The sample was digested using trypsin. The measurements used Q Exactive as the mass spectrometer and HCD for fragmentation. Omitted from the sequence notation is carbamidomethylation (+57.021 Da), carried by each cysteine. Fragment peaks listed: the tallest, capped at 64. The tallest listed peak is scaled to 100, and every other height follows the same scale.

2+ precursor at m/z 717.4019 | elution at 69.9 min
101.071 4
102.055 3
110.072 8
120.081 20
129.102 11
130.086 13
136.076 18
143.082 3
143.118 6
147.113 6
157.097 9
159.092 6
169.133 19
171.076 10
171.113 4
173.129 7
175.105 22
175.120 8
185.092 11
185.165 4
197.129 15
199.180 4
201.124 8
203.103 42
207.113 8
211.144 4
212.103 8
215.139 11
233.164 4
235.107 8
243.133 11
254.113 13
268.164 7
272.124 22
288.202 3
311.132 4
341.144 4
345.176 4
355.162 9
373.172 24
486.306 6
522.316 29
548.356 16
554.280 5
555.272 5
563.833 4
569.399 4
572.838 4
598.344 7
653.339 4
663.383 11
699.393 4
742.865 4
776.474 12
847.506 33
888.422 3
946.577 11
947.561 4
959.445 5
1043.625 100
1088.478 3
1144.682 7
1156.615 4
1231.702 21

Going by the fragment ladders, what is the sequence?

With a charge of 2+, the precursor at m/z 717.4019 amounts to 1432.789 Da as a neutral molecule.

y series, read from the C-terminus, beginning at water plus a proton (19.018):
y1 175.120: +156.102 = R
y2 288.202: +113.082 = L/I
y4 548.356: +260.154 = maybe F + L/I; order not shown
y5 663.383: +115.027 = D
y6 776.474: +113.091 = L/I
y7 847.506: +71.032 = A
y8 946.577: +99.071 = V
y9 1043.625: +97.048 = P
y10 1144.682: +101.057 = T
y11 1231.702: +87.020 = S
Taking the last y ion from MH+ leaves 202.09 = maybe A + M, or T + T; order not shown

Partial sequence: [202.09 Da]STPVALD[260.154 Da]LR. Each L may be isoleucine.

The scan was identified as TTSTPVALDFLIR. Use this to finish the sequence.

TT weighs 202.095, for the gap of 202.09.
FL weighs 260.152, for the gap of 260.154.
The peptide's calculated mass is 1432.793 Da.

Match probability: 99%
Fragment annotation: y1+ = 175.120, y2+ = 288.202, y4+ = 548.356, y5+ = 663.383, y6+ = 776.474, y7+ = 847.506, y8+ = 946.577, y9+ = 1043.625, y9++ = 522.316, y10+ = 1144.682, y10++ = 572.838, y11+ = 1231.702, b2+ = 203.103, y10-H2O++ = 563.833, b2-H2O+ = 185.092, b3-H2O+ = 272.124, b4-H2O+ = 373.172, a2+ = 175.105, internal VA-CO = 143.118, internal PV-CO = 169.133, internal VA = 171.113, internal PV = 197.129, internal PVA = 268.164, F immonium = 120.081